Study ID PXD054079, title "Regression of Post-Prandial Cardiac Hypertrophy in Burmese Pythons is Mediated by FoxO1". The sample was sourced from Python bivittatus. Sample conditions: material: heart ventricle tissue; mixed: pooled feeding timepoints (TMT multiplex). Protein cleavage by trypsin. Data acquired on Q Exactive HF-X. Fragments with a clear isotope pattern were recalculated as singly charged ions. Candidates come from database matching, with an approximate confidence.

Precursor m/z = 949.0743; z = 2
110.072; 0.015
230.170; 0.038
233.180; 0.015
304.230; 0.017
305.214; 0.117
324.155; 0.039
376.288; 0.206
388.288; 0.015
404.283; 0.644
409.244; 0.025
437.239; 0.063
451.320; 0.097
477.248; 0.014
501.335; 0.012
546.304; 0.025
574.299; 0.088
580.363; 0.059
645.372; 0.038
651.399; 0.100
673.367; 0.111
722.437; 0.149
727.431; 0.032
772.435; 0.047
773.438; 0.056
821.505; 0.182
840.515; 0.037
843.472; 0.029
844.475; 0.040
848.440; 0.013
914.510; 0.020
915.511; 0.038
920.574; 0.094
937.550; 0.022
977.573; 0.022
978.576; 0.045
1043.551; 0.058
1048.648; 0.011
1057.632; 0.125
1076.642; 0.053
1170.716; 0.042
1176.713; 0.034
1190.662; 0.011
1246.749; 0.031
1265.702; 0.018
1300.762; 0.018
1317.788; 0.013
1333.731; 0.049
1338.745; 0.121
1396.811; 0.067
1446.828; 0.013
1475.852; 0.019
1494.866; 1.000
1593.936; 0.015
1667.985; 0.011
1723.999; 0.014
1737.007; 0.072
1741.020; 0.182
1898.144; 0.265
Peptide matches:
  [+304.2071]-VPPEIHVVAAEK[+304.2071] (0.99)
Modified residues: a TMTpro tag on the N-terminus and a TMTpro tag on K12; Molecular formula: C75[13C]14H147N17[15N]4O23; Backbone bonds with an ion: 10 of 11; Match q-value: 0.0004; Organism: Python bivittatus
Peaks accounted for:
110.072; 0.015 H immonium
230.170; 0.038 none
233.180; 0.015 none
304.230; 0.017 none
305.214; 0.117 whole tag
324.155; 0.039 PPE internal
376.288; 0.206 a1
388.288; 0.015 none
404.283; 0.644 b1
409.244; 0.025 none
437.239; 0.063 PPEI internal
451.320; 0.097 y1
477.248; 0.014 PEIH internal
501.335; 0.012 b2
546.304; 0.025 none
574.299; 0.088 PPEIH internal
580.363; 0.059 y2
645.372; 0.038 none
651.399; 0.100 y3
673.367; 0.111 PPEIHV internal
722.437; 0.149 y4
727.431; 0.032 b4
772.435; 0.047 none
773.438; 0.056 none
821.505; 0.182 y5
840.515; 0.037 b5
843.472; 0.029 none
844.475; 0.040 none
848.440; 0.013 none
914.510; 0.020 none
915.511; 0.038 none
920.574; 0.094 y6
937.550; 0.022 none
977.573; 0.022 b6
978.576; 0.045 none
1043.551; 0.058 none
1048.648; 0.011 a7
1057.632; 0.125 y7
1076.642; 0.053 b7
1170.716; 0.042 y8
1176.713; 0.034 none
1190.662; 0.011 none
1246.749; 0.031 b9
1265.702; 0.018 none
1300.762; 0.018 none
1317.788; 0.013 b10
1333.731; 0.049 none
1338.745; 0.121 none
1396.811; 0.067 y10
1446.828; 0.013 b11
1475.852; 0.019 y11-H2O
1494.866; 1.000 none
1593.936; 0.015 none
1667.985; 0.011 none
1723.999; 0.014 none
1737.007; 0.072 none
1741.020; 0.182 none
1898.144; 0.265 none